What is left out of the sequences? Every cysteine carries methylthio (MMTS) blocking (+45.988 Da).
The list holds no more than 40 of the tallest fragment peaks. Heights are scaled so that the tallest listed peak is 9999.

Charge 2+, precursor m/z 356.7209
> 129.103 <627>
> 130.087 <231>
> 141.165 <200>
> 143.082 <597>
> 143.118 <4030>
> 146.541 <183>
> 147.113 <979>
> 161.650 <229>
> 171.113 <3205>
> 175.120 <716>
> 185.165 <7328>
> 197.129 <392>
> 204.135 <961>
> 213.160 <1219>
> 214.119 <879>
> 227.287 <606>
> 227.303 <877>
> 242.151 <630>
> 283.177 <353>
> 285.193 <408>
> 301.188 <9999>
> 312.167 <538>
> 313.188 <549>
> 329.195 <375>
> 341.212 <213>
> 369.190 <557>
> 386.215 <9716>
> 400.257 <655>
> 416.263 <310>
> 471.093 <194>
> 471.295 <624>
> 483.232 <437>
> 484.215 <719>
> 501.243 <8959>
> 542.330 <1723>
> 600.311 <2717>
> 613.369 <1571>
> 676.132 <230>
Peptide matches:
  VAAAVPGK [confident, 99%]
Modified residues: none | Precursor mass error: -0.9 ppm | Explained intensity: 42% | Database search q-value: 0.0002 | Residues whose order the peaks leave open: none
Fragment matches: 129.103 [y_1-H2O]; 130.087 [y_1-NH3]; 143.118 [a_2]; 147.113 [y_1]; 171.113 [b_2]; 204.135 [y_2]; 214.119 [AAA internal]; 242.151 [b_3]; 283.177 [y_3-H2O]; 285.193 [a_4]; 301.188 [y_3]; 313.188 [b_4]; 400.257 [y_4]; 471.295 [y_5]; 542.330 [y_6]; 613.369 [y_7]

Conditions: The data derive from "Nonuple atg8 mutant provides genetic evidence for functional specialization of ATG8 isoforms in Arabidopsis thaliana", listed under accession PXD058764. Species sampled: Arabidopsis thaliana. Sample conditions: strain: Col-0; material: seedlings, 7-day-old; extract: streptavidin pull-down of biotinylated proteins, on-bead trypsin digest. enzyme=trypsin. Fragmentation was carried out by HCD, with Orbitrap Exploris 480 as the instrument.